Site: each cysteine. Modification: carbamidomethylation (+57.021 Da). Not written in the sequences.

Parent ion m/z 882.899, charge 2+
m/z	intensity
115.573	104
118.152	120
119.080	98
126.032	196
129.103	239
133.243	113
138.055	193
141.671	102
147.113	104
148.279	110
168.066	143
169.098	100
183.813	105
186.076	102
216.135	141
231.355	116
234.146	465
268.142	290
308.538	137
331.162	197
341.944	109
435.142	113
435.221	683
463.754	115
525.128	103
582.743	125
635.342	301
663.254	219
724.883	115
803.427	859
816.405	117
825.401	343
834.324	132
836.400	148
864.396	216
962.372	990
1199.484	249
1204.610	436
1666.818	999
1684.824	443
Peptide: [Gln->pyro-Glu]-QRS[Phospho]VEGNQPASISNSK - 0.99
Molecular formula: C68H114N23O30P
Calculated mass: 1763.7840 Da
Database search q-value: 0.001
Observed mass: 1763.783 Da
Labelled peaks:
ion	m/z
y1	147.11
y2	234.15
y4	435.22
y6	635.34
y8	803.43
b2	268.14
b3	435.14
b5	663.25
b7	834.32
b8	962.37
y1-H2O	129.10
y2-H2O	216.14
y3-NH3	331.16
b8-H3PO4	864.40
b11-H2O	1199.48
int PA	169.10

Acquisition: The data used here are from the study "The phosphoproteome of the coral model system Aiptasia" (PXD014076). Sample: Exaiptasia diaphana. Urea lysis, FASP trypsin/Lys-C digestion, high pH reversed-phase fractionation, TiO2 phosphopeptide enrichment, nanoLC on C18 with Q Exactive HF (DDA) or Orbitrap Fusion Lumos (DIA). Experimental condition: material: whole anemones; extract: TiO2 phosphopeptide enrichment after high pH fractionation. For digestion, trypsin was used. The software merged each recognised isotope cluster into one peak at charge 1.